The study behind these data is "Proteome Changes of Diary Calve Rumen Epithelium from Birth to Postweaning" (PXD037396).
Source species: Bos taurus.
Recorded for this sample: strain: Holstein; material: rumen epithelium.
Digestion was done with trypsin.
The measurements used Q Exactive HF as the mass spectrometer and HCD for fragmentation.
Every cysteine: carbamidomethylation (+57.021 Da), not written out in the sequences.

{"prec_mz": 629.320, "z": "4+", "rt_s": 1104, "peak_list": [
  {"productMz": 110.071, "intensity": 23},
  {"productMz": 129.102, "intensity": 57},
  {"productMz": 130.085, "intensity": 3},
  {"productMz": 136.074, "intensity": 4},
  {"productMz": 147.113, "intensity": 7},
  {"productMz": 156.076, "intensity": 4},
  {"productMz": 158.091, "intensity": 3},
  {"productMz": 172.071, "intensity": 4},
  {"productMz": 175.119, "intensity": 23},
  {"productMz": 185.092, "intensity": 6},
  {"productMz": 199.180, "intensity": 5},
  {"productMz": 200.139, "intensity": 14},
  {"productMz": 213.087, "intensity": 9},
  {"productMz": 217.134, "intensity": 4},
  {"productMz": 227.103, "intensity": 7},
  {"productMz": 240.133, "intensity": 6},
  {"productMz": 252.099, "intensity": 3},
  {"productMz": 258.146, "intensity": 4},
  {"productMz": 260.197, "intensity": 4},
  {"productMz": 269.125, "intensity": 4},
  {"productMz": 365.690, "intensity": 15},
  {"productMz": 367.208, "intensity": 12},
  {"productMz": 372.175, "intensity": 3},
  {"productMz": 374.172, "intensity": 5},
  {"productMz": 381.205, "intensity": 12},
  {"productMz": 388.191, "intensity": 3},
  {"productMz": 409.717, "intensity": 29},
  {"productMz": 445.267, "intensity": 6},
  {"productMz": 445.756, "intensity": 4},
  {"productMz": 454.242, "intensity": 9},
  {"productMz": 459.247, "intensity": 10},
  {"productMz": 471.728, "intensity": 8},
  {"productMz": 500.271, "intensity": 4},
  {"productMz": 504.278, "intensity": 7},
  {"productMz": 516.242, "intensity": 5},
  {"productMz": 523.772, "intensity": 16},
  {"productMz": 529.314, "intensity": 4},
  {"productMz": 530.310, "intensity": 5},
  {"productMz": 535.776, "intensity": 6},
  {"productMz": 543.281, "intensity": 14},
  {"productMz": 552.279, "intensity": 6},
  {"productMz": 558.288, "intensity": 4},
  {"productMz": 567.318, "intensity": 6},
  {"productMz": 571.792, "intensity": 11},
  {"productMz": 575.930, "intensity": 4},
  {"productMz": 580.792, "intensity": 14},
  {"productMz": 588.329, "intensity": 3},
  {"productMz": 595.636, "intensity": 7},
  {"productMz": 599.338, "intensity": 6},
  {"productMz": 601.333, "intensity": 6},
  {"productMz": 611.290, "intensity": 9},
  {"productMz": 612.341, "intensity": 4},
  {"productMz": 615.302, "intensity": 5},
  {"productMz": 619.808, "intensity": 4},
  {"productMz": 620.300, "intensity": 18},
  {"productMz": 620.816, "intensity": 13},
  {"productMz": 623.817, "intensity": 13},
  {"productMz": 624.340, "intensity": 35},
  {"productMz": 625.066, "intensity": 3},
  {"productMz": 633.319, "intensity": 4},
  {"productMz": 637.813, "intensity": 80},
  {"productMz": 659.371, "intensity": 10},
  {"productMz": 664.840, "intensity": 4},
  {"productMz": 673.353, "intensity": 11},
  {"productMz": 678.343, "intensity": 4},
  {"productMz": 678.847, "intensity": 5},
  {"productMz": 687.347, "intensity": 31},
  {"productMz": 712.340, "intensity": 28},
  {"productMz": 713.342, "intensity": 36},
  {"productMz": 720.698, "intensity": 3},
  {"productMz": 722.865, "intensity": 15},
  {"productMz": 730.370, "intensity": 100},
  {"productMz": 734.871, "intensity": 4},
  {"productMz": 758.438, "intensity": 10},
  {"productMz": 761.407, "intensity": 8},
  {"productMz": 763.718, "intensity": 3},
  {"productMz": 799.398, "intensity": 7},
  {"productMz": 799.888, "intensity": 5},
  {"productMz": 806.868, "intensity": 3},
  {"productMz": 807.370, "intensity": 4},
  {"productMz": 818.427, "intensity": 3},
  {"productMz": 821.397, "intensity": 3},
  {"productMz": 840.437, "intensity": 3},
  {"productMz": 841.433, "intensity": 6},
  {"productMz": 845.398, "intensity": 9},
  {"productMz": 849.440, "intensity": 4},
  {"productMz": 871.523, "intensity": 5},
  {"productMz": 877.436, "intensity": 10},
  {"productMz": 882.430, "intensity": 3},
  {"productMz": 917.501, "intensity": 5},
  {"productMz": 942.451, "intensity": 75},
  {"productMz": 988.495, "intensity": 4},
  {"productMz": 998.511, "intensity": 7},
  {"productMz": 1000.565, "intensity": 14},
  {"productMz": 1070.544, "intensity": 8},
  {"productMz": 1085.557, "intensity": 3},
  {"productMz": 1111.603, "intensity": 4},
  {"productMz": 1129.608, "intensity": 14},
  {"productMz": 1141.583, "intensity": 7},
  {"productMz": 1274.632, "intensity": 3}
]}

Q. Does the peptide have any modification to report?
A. No, none.

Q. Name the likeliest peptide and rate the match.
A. RAPELGHGVEGGNVAKPDPEVTER
Estimated confidence: 0.99
Close rivals: none

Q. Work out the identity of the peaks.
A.
110.071: imm H
158.091: y1-NH3
172.071: internal GN
175.119: y1
185.092: internal PD-CO
200.139: internal AK
213.087: internal PD
227.103: internal PE
365.690: y6++
381.205: b7++
409.717: b8++
454.242: b4
459.247: b9++
471.728: y8++
504.278: y4
523.772: b10++
535.776: y9++
543.281: b11-H2O++
552.279: b11++
567.318: b5
571.792: b12-H2O++
580.792: b12++
595.636: b18+++
615.302: y5-H2O
624.340: b6
625.066: p-NH3++++
633.319: y5
637.813: b13++
678.343: b14-H2O++
678.847: b14-H2O++ M+1
687.347: b14++
713.342: y6-NH3
722.865: b15++
730.370: y6
734.871: y14++
761.407: b7
799.398: y15++
818.427: b8
845.398: y7
877.436: y17++
917.501: b9
942.451: y8
1070.544: y9
1085.557: b11-H2O
1141.583: y10
1274.632: b13

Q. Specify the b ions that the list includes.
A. b4, b5, b6, b7, b8, b9, b10, b11, b12, b13, b14, b15 and b18.

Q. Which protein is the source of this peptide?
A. Hemopexin (HPX, Q3SZV7), residues 28 to 51.

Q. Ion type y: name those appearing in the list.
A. y1, y4, y5, y6, y7, y8, y9, y10, y14, y15 and y17.